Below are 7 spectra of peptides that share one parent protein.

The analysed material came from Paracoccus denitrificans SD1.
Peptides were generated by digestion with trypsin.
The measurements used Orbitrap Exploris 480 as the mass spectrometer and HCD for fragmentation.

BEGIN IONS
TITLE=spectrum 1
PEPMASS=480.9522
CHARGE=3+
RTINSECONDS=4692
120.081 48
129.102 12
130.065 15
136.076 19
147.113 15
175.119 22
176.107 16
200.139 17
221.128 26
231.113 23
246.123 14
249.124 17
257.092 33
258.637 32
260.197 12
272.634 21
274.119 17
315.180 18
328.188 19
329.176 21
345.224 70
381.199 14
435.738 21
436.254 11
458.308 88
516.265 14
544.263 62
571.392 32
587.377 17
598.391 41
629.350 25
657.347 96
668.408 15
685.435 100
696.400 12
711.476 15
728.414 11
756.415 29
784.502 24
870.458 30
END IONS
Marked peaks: {"imm(Y)": 136.076, "y1": 175.119, "b4++": 272.634, "b5++": 329.176, "y3": 345.224, "b3": 381.199, "y4": 458.308, "a4": 516.265, "b4": 544.263, "y5": 571.392, "a5": 629.350, "b5": 657.347, "y6-NH3": 668.408, "y6": 685.435, "b6": 756.415, "y7": 784.502, "b7": 870.458}
ID: RHSYLVNLLGIR - 99%

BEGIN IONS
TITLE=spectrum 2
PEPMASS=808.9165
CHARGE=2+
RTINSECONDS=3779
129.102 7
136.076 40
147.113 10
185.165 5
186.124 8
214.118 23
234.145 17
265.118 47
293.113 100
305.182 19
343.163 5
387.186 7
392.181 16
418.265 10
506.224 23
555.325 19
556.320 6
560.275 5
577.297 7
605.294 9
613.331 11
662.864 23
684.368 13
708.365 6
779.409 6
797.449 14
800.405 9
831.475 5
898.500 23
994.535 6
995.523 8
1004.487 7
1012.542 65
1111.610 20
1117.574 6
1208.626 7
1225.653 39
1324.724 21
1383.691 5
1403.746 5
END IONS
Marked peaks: {"y1-H2O": 129.102, "imm(Y)": 136.076, "y1": 147.113, "int VN-CO": 186.124, "int VN": 214.118, "y2": 234.145, "a2": 265.118, "b2": 293.113, "y3": 305.182, "int EVN": 343.163, "b3": 392.181, "y4": 418.265, "b4": 506.224, "y5": 555.325, "a5": 577.297, "b5": 605.294, "y11++": 613.331, "y12++": 662.864, "y6": 684.368, "y7": 797.449, "parent-NH3++": 800.405, "y8": 898.500, "y9-H2O": 994.535, "y9-NH3": 995.523, "y9": 1012.542, "y10": 1111.610, "y11-NH3": 1208.626, "y11": 1225.653, "y12": 1324.724, "b12": 1383.691}
ID: YEVNVNTLEHLASK - 99%

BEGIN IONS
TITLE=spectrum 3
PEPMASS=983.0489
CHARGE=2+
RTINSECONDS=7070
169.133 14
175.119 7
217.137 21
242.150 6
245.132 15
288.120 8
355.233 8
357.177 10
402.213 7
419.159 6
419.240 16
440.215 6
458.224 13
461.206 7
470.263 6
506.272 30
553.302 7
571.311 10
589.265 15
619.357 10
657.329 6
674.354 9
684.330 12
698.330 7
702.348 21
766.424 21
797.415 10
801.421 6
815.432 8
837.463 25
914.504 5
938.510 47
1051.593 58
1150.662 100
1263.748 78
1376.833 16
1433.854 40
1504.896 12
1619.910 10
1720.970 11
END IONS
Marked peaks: {"y1": 175.119, "a2": 217.137, "int AGL": 242.150, "b2": 245.132, "int TDA": 288.120, "int AGLI": 355.233, "int DAGL": 357.177, "y3-NH3": 402.213, "int MTDA": 419.159, "y3": 419.240, "b4": 461.206, "y4": 506.272, "b6": 589.265, "y5": 619.357, "a7": 674.354, "b7": 702.348, "y6": 766.424, "b8-H2O": 797.415, "b8": 815.432, "y7": 837.463, "b9": 914.504, "y8": 938.510, "y9": 1051.593, "y10": 1150.662, "y11": 1263.748, "y12": 1376.833, "y13": 1433.854, "y14": 1504.896, "y15": 1619.910, "y16": 1720.970}
ID: LMTDAGLIVLTAFISPFR - 99%

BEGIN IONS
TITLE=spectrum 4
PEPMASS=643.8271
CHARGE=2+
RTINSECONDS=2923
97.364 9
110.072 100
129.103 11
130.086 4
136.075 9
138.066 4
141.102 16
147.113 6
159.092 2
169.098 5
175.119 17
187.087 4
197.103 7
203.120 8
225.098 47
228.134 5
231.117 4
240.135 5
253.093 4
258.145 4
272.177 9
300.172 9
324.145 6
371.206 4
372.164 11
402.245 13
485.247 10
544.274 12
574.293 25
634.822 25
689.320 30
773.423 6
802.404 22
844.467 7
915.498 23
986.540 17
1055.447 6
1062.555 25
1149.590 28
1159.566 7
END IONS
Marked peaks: {"imm(H)": 110.072, "y1": 175.119, "a2": 197.103, "b2": 225.098, "int NI": 228.134, "b3": 372.164, "y3": 402.245, "b4": 485.247, "y5": 574.293, "parent-H2O++": 634.822, "y6": 689.320, "y7": 802.404, "y9": 1062.555, "y10": 1149.590}
ID: HSFLLDGDNIR - 99%

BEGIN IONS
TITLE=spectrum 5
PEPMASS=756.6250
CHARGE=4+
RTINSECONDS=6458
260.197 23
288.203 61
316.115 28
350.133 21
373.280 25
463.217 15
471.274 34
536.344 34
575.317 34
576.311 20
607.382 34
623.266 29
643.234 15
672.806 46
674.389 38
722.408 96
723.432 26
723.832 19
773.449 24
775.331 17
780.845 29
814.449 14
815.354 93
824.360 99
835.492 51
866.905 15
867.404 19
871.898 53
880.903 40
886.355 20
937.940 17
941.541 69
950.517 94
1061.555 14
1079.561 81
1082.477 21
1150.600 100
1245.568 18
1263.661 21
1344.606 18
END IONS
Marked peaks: {"y2": 260.197, "int AED": 316.115, "int DAY": 350.133, "y3": 373.280, "int IDAY": 463.217, "y4": 536.344, "y5": 607.382, "b5": 643.234, "b11++": 672.806, "y6": 722.408, "b13++": 780.845, "b14-H2O++": 815.354, "b14++": 824.360, "y7": 835.492, "b15-H2O++": 871.898, "b15++": 880.903, "b7": 886.355, "y8": 950.517, "y9-H2O": 1061.555, "y9": 1079.561, "b9": 1082.477, "y10": 1150.600, "b11": 1344.606}
ID: MNHEMKDPVYVTDSLIAEDIDAYLLK - 99%

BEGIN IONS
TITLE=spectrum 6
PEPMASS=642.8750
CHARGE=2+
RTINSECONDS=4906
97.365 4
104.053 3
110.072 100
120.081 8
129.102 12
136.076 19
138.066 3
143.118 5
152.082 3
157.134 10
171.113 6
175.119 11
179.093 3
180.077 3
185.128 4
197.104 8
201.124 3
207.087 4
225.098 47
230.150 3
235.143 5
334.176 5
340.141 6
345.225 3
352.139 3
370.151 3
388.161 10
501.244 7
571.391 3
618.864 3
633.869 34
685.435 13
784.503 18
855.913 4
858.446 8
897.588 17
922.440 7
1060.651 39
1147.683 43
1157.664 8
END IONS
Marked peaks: {"imm(H)": 110.072, "imm(Y)": 136.076, "int LG-CO": 143.118, "int LG": 171.113, "y1": 175.119, "a2": 197.104, "b2-H2O": 207.087, "b2": 225.098, "y3": 345.225, "b3-H2O": 370.151, "b3": 388.161, "b4": 501.244, "y5": 571.391, "parent-H2O++": 633.869, "y6": 685.435, "y7": 784.503, "y8": 897.588, "y9": 1060.651, "y10": 1147.683}
ID: HSYLVNLLGIR - 99%

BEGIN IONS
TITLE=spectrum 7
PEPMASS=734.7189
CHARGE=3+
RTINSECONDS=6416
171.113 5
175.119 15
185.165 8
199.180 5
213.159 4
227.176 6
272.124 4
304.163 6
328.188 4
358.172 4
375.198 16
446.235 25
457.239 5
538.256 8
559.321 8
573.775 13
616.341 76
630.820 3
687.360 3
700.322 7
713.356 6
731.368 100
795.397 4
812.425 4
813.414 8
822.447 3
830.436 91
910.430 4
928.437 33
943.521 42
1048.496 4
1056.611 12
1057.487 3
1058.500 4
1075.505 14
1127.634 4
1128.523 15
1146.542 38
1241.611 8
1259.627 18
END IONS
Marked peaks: {"b2": 171.113, "y1": 175.119, "int LV-CO": 185.165, "int LL-CO": 199.180, "int LV": 213.159, "int LL": 227.176, "int VDG": 272.124, "y2": 304.163, "int LVD": 328.188, "y3-NH3": 358.172, "y3": 375.198, "y4": 446.235, "b5": 457.239, "y5": 559.321, "y6": 616.341, "b8": 700.322, "y7-H2O": 713.356, "y7": 731.368, "b9-H2O": 795.397, "y8-H2O": 812.425, "b9": 813.414, "y8": 830.436, "b10-H2O": 910.430, "b10": 928.437, "y9": 943.521, "y10": 1056.611, "b11-H2O": 1057.487, "b11-H2O iso1": 1058.500, "b11": 1075.505, "y11": 1127.634, "b12-H2O": 1128.523, "b12": 1146.542, "b13-H2O": 1241.611, "b13": 1259.627}
ID: AVGTQGGEIDFALLVDGLAAER - 99%

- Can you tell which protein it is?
  Multifunctional fusion protein (cysC, A1BAB6).

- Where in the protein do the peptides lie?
  MNHEMKDPVYVTDSLIAEDIDAYLLK (1-26), AVGTQGGEIDFALLVDGLAAER (73-94), RHSYLVNLLGIR (155-166), HSYLVNLLGIR (156-166), YEVNVNTLEHLASK (378-391), HSFLLDGDNIR (499-509), LMTDAGLIVLTAFISPFR (536-553).

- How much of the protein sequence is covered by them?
  Out of 640 residues, 103; that is 16%.